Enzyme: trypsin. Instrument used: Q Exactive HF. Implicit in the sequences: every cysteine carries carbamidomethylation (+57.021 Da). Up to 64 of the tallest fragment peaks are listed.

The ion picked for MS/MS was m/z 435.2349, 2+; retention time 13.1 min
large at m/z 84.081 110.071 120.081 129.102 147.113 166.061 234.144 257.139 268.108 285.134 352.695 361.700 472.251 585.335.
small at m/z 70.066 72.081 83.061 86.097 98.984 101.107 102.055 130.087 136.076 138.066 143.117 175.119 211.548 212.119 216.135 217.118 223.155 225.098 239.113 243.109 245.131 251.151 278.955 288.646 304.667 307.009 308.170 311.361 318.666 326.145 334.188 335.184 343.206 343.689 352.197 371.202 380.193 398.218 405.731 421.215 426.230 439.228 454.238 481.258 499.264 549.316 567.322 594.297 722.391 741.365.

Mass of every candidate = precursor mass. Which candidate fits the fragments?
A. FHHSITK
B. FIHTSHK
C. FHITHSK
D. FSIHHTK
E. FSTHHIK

Option C.

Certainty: 0.99
Assignments: [(84.081, "imm. K-NH3"), (86.097, "imm. L/I"), (101.107, "imm. K"), (110.071, "imm. H"), (120.081, "imm. F"), (129.102, "y1-H2O"), (130.087, "y1-NH3"), (147.113, "y1"), (216.135, "y2-H2O"), (217.118, "y2-NH3"), (223.155, "internal-HI-CO"), (225.098, "internal-HS"), (234.144, "y2"), (239.113, "internal-TH"), (251.151, "internal-HI"), (257.139, "a2"), (285.134, "b2"), (318.666, "b5++"), (326.145, "internal-THS"), (334.188, "internal-HIT-H2O"), (352.197, "internal-HIT"), (352.695, "y6-H2O++"), (361.700, "y6++"), (371.202, "y3"), (398.218, "b3"), (426.230, "prec-H2O++"), (439.228, "internal-ITHS"), (454.238, "y4-H2O"), (472.251, "y4"), (481.258, "b4-H2O"), (499.264, "b4"), (567.322, "y5-H2O"), (585.335, "y5"), (722.391, "y6")]